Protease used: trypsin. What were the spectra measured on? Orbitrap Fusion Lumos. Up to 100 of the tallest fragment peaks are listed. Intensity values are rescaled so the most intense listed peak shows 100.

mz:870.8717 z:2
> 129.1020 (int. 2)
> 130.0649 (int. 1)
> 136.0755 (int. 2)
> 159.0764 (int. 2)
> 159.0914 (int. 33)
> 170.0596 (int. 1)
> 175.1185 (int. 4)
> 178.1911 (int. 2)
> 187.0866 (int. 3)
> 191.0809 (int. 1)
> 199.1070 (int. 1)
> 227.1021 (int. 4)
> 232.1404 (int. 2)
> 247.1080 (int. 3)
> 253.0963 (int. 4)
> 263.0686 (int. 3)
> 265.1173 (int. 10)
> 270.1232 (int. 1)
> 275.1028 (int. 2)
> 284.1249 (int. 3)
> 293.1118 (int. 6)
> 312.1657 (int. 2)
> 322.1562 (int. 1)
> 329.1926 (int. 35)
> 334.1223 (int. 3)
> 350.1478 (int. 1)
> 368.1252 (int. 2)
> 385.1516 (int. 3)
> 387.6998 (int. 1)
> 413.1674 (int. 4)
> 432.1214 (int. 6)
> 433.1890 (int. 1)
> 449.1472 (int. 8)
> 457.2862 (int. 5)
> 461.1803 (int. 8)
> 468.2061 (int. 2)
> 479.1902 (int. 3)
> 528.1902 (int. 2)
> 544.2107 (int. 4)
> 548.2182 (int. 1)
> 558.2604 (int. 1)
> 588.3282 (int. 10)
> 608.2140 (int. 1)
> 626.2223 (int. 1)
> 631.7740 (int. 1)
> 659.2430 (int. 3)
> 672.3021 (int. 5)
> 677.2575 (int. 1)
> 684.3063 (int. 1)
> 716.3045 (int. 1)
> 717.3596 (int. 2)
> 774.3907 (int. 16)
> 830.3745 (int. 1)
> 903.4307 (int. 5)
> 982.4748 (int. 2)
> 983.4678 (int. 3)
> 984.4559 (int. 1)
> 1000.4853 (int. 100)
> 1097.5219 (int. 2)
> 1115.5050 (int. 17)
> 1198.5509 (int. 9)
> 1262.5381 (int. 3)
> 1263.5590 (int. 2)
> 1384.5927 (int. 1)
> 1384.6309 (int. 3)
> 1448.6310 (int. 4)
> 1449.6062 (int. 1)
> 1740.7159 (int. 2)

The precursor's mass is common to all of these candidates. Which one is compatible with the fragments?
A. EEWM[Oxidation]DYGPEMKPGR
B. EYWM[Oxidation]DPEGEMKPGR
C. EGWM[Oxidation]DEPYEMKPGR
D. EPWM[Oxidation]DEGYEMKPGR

B, sequence EYWM[Oxidation]DPEGEMKPGR.

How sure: very high, 99%
Ions assigned:
1000.4853 y9
329.1926 y3
159.0914 imm(W)
1115.5050 y10
774.3907 y7
265.1173 a2
588.3282 y5
1198.5509 y11-CH4SO
461.1803 b3-H2O
449.1472 internal WM[Oxidation]D
293.1118 b2
457.2862 y4
672.3021 internal PEGEMK
903.4307 y8
413.1674 internal PEGE
175.1185 y1
1448.6310 y12
227.1021 internal PE
479.1902 b3
263.0686 internal M[Oxidation]D
334.1223 internal WM[Oxidation]
1384.6309 y12-CH4SO
983.4678 y9-NH3
284.1249 internal PEG
1262.5381 y11
982.4748 y9-H2O
312.1657 y3-NH3
136.0755 imm(Y)
232.1404 y2
275.1028 b2-H2O
717.3596 y6
626.2223 b4
608.2140 b4-H2O
677.2575 b5-CH4SO
322.1562 internal YW-CO
558.2604 y10^2+
350.1478 internal YW
716.3045 y12-NH3^2+
387.6998 y7^2+
199.1070 internal PE-CO
631.7740 y11^2+